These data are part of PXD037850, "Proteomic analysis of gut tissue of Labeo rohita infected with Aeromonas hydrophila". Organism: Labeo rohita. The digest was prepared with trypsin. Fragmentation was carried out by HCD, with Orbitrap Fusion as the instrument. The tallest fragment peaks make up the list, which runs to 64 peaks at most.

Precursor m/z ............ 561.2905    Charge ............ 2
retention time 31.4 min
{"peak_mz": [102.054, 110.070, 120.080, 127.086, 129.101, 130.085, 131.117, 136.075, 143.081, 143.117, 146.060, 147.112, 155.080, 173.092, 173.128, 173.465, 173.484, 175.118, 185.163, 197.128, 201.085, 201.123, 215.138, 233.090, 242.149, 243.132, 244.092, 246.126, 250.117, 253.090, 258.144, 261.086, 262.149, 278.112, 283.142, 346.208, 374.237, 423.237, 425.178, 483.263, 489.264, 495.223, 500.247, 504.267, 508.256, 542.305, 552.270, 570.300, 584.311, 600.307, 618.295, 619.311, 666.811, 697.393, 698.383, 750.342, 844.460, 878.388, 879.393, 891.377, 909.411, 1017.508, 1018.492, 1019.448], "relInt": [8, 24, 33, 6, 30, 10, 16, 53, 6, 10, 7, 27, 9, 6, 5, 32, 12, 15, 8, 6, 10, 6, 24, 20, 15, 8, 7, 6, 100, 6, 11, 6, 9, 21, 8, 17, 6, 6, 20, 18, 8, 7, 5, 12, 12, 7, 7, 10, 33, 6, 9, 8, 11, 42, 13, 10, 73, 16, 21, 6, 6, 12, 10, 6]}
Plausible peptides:
1. NYFLTHAQK | 0.99
Modified residues: none
Molecular formula: C52H76N14O14
Bonds covered: 7 of 8
Protein: Calpain-2 catalytic subunit-like protein (ROHU_009303, A0A498MZM9)
Protein positions: 449-457
Neutral mass: 1120.566 Da
Fragment assignments: 110.070 Imm-H; 120.080 Imm-F; 129.101 y1-H2O; 130.085 y1-NH3; 136.075 Imm-Y; 147.112 y1; 197.128 internal LT-H2O; 215.138 internal LT; 250.117 a2; 258.144 y2-NH3; 261.086 b2-NH3; 278.112 b2; 346.208 y3; 425.178 b3; 483.263 y4; 504.267 y8++; 584.311 y5; 697.393 y6; 844.460 y7